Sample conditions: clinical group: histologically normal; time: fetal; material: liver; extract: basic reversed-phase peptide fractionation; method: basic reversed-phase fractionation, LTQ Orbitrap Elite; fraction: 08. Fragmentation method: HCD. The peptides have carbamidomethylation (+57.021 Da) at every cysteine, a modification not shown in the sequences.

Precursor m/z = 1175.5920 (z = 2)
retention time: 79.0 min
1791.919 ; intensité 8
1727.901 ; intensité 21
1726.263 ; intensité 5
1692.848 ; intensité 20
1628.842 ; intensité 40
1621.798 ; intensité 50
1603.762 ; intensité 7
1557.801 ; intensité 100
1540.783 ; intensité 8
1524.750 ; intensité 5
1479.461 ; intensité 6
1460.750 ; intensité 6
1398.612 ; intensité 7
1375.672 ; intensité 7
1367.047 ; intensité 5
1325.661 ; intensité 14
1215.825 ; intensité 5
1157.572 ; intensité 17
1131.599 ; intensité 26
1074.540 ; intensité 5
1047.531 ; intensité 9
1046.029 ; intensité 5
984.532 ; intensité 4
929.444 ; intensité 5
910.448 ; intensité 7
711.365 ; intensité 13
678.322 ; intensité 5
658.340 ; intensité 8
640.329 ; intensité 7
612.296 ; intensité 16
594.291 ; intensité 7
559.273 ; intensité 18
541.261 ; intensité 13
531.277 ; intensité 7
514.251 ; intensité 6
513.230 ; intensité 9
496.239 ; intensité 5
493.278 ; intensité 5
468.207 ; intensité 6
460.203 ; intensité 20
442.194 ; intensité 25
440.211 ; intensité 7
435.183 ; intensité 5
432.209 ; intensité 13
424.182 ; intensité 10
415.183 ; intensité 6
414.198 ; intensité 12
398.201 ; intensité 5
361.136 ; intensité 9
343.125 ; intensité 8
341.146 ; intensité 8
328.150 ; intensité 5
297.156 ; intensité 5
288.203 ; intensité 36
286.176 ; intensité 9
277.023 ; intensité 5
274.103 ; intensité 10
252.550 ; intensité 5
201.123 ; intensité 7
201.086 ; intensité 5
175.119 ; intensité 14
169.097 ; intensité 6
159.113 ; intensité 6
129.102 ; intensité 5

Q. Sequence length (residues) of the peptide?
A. 22 residues.

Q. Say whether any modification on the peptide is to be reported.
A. Yes; oxidation on M20.

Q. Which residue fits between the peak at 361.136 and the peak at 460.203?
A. Here the gap is 99.067, a match for valine (V) with its residue mass of 99.068.

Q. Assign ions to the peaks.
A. 175.12 -> y1 +R | 288.20 -> y2 +L | 910.45 -> y7 | 1325.66 -> y11 | 1524.75 -> y13 +AQ | 1621.80 -> y14 +P | 1692.85 -> y15 +A | 1791.92 -> y16 +V | 274.10 -> b3 +TGD | 361.14 -> b4 +S | 460.20 -> b5 +V | 559.27 -> b6 +V | 658.34 -> b7 +V | 1460.75 -> y13-CH4SO | 1557.80 -> y14-CH4SO | 1628.84 -> y15-CH4SO | 1727.90 -> y16-CH4SO | 343.13 -> b4-H2O | 442.19 -> b5-H2O | 541.26 -> b6-H2O | 640.33 -> b7-H2O | 711.37 -> b8-H2O | 432.21 -> a5 | 531.28 -> a6 | 286.18 -> int(SVV) | 297.16 -> int(PAQ) | 398.20 -> int(PAQT)

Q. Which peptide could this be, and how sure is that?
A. TGDSVVVAPAQTLSNAEFQM[+15.9949]LR
Conf.: 99%

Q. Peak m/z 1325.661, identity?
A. It is y11 at m/z 1325.661: the last 11 residues (TLSNAEFQMLR), charge 1+.

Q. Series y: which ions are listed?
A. y1, y2, y7, y11, y13, y14, y15 and y16.

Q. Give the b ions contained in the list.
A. b3, b4, b5, b6 and b7.